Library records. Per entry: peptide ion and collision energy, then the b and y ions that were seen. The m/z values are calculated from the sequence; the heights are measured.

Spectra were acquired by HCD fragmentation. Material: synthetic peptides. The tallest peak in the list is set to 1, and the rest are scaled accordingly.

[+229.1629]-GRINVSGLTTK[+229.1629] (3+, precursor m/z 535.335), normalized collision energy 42
mass=222.150;height=0.25 b(2)++
mass=335.714;height=0.21 b(4)++
mass=376.276;height=0.83 y(1)
mass=385.248;height=0.06 b(5)++
mass=428.764;height=0.16 b(6)++
mass=457.274;height=0.43 b(7)++
mass=477.323;height=0.82 y(2)
mass=513.817;height=0.24 b(8)++
mass=556.377;height=0.03 b(3)
mass=564.340;height=0.13 b(9)++
mass=578.371;height=1.00 y(3)
mass=614.864;height=0.09 b(10)++
mass=670.420;height=0.11 b(4)
mass=691.455;height=0.13 y(4)
mass=748.477;height=0.32 y(5)
mass=769.488;height=0.05 b(5)
mass=835.509;height=0.35 y(6)
mass=856.520;height=0.04 b(6)
mass=913.542;height=0.18 b(7)
mass=934.577;height=0.05 y(7)
mass=1026.626;height=0.10 b(8)
mass=1048.620;height=0.04 y(8)
mass=1127.673;height=0.05 b(9)

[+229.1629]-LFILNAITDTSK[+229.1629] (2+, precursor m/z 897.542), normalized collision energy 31
mass=343.254;height=0.80 b(1)
mass=376.276;height=0.65 y(1)
mass=463.308;height=0.23 y(2)
mass=490.323;height=0.92 b(2)
mass=564.355;height=1.00 y(3)
mass=603.407;height=0.92 b(3)
mass=679.382;height=0.25 y(4)
mass=716.491;height=0.73 b(4)
mass=780.430;height=0.69 y(5)
mass=830.534;height=0.46 b(5)
mass=893.514;height=0.47 y(6)
mass=901.571;height=0.57 b(6)
mass=964.551;height=0.44 y(7)
mass=1014.655;height=0.43 b(7)
mass=1078.594;height=0.78 y(8)
mass=1115.703;height=0.11 b(8)
mass=1191.678;height=0.77 y(9)
mass=1230.729;height=0.51 b(9)
mass=1304.762;height=0.35 y(10)
mass=1331.777;height=0.08 b(10)
mass=1418.809;height=0.05 b(11)
mass=1451.831;height=0.47 y(11)

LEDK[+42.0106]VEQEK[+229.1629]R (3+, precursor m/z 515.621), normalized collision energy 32
mass=175.119;height=0.06 y(1)
mass=243.134;height=0.17 b(2)
mass=266.692;height=0.06 y(2)++
mass=331.213;height=0.01 y(3)++
mass=358.161;height=0.02 b(3)
mass=395.243;height=0.10 y(4)++
mass=459.764;height=0.21 y(5)++
mass=509.298;height=0.24 y(6)++
mass=532.377;height=0.03 y(2)
mass=594.351;height=0.25 y(7)++
mass=651.864;height=1.00 y(8)++
mass=716.386;height=0.54 y(9)++

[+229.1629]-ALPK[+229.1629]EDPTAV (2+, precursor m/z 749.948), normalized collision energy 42
mass=189.123;height=0.02 y(2)
mass=301.207;height=0.77 b(1)
mass=387.224;height=0.03 y(4)
mass=414.291;height=0.51 b(2)
mass=499.326;height=0.11 b(5)++
mass=511.344;height=0.01 b(3)
mass=556.839;height=1.00 b(6)++
mass=605.366;height=0.02 b(7)++
mass=655.890;height=0.03 b(8)++
mass=691.408;height=0.01 b(9)++
mass=1085.604;height=0.05 y(8)
mass=1112.672;height=0.01 b(6)
mass=1198.688;height=0.01 y(9)

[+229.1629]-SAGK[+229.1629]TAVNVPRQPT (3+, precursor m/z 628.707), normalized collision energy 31
mass=120.066;height=0.05 y(1)
mass=217.118;height=0.49 y(2)
mass=317.202;height=0.15 b(1)
mass=345.177;height=0.05 y(3)
mass=388.239;height=0.07 b(2)
mass=401.763;height=0.15 b(4)++
mass=445.261;height=0.04 b(3)
mass=452.287;height=0.15 b(5)++
mass=455.759;height=0.04 y(8)++
mass=487.805;height=0.45 b(6)++
mass=537.340;height=0.38 b(7)++
mass=594.361;height=0.80 b(8)++
mass=598.331;height=0.40 y(5)
mass=643.895;height=1.00 b(9)++
mass=697.399;height=0.07 y(6)
mass=748.941;height=0.07 y(12)++
mass=770.472;height=0.13 b(11)++
mass=784.460;height=0.09 y(13)++
mass=811.442;height=0.15 y(7)
mass=834.501;height=0.07 b(12)++
mass=910.510;height=0.09 y(8)
mass=981.548;height=0.05 y(9)
mass=1082.595;height=0.05 y(10)

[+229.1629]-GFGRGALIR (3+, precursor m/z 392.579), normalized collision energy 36
mass=175.119;height=1.00 y(1)
mass=201.147;height=0.02 y(3)++
mass=287.192;height=0.27 b(1)
mass=288.203;height=0.25 y(2)
mass=324.195;height=0.16 b(4)++
mass=343.227;height=0.02 y(6)++
mass=352.706;height=0.11 b(5)++
mass=371.738;height=0.07 y(7)++
mass=388.224;height=0.40 b(6)++
mass=401.287;height=0.32 y(3)
mass=434.260;height=0.31 b(2)
mass=444.766;height=0.49 b(7)++
mass=445.272;height=0.28 y(8)++
mass=472.324;height=0.17 y(4)
mass=491.282;height=0.28 b(3)
mass=501.308;height=0.16 b(8)++
mass=529.346;height=0.69 y(5)
mass=704.404;height=0.06 b(5)
mass=775.441;height=0.05 b(6)
mass=888.525;height=0.05 b(7)
mass=889.537;height=0.02 y(8)

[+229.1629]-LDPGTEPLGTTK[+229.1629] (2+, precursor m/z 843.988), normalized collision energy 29
mass=343.254;height=0.10 b(1)
mass=376.276;height=0.10 y(1)
mass=458.281;height=1.00 b(2)
mass=477.323;height=0.04 y(2)
mass=578.371;height=0.03 y(3)
mass=615.351;height=0.05 y(10)++
mass=635.393;height=0.05 y(4)
mass=672.864;height=0.05 y(11)++
mass=713.403;height=0.02 b(5)
mass=842.446;height=0.16 b(6)
mass=845.529;height=0.28 y(6)
mass=974.572;height=0.02 y(7)
mass=1052.583;height=0.02 b(8)
mass=1132.641;height=0.01 y(9)
mass=1229.694;height=0.72 y(10)
mass=1311.699;height=0.01 b(11)
mass=1344.721;height=0.07 y(11)

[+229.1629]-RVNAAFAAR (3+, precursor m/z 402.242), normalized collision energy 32
mass=175.119;height=0.77 y(1)
mass=193.639;height=0.14 b(1)++
mass=232.634;height=0.05 y(4)++
mass=243.174;height=0.02 b(2)++
mass=246.156;height=0.14 y(2)
mass=317.193;height=0.47 y(3)
mass=335.714;height=0.12 b(4)++
mass=371.232;height=0.42 b(5)++
mass=386.271;height=0.03 b(1)
mass=444.766;height=0.83 b(6)++
mass=464.262;height=1.00 y(4)
mass=480.285;height=0.89 b(7)++
mass=485.340;height=0.02 b(2)
mass=515.803;height=0.26 b(8)++
mass=535.299;height=0.52 y(5)
mass=599.383;height=0.04 b(3)
mass=606.336;height=0.21 y(6)
mass=670.420;height=0.05 b(4)
mass=720.379;height=0.13 y(7)
mass=741.457;height=0.17 b(5)
mass=819.447;height=0.11 y(8)
mass=888.525;height=0.12 b(6)
mass=959.562;height=0.06 b(7)